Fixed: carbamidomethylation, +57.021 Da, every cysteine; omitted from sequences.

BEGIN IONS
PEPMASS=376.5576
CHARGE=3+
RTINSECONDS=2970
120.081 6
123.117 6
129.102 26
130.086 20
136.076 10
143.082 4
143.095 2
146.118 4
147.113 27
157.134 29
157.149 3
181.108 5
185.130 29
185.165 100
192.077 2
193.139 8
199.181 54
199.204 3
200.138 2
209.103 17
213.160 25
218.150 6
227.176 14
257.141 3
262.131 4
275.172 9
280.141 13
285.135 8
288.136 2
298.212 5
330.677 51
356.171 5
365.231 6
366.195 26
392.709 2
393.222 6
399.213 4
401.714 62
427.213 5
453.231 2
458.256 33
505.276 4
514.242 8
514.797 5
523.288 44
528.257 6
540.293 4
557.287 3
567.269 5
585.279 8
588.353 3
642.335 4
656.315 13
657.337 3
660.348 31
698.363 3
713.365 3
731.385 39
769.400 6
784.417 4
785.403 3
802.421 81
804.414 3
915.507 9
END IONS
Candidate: VLIAAHFTGAK
Chance of being right: 99%
Modifications: none
Theoretical neutral mass: 1126.6499 Da
Precursor error: +1.0 ppm
Explained intensity: 86%
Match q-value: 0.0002
From protein: Elongation factor 1-gamma (RvY_09564-1, A0A1D1VEB3)
Precursor neutral mass: 1126.651 Da
Peak annotations:
m/z 120.08: imm. F
m/z 129.10: y1-H2O
m/z 130.09: y1-NH3
m/z 143.08: internal-AA
m/z 147.11: y1
m/z 157.13: internal-IA-CO
m/z 181.11: internal-AH-CO
m/z 185.13: internal-IA
m/z 185.17: a2
m/z 199.18: internal-LI-CO
m/z 200.14: y2-H2O
m/z 209.10: internal-AH
m/z 213.16: b2
m/z 218.15: y2
m/z 227.18: internal-LI
m/z 257.14: internal-HF-CO
m/z 275.17: y3
m/z 280.14: internal-AAH
m/z 285.14: internal-HF
m/z 298.21: internal-LIA
m/z 330.68: y6++
m/z 356.17: internal-AHF
m/z 366.20: y7++
m/z 392.71: y8-H2O++
m/z 393.22: internal-IAAH
m/z 401.71: y8++
m/z 458.26: y9++
m/z 505.28: y5-H2O
m/z 514.80: y10++
m/z 523.29: y5
m/z 642.34: y6-H2O
m/z 660.35: y6
m/z 731.39: y7
m/z 784.42: y8-H2O
m/z 785.40: y8-NH3
m/z 802.42: y8
m/z 915.51: y9

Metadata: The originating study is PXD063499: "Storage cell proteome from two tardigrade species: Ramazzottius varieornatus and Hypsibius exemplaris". Species listed for the study: Ramazzottius varieornatus and Hypsibius exemplaris. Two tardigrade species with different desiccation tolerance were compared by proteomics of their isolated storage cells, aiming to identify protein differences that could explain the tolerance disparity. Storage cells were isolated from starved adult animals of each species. Storage cells from 100 starved adults per replicate isolated in HBSS, filtered (35 µm), processed with iST kit (lysis, trypsin digestion); nanoLC C18 120 min gradient, Orbitrap Exploris 480 with FAIMS (CV -45/-60), DDA HCD. Sample details: material: storage cells; treatment: starved 48 h. Protein cleavage by trypsin. Precursors were fragmented using HCD; instrument: Orbitrap Exploris 480.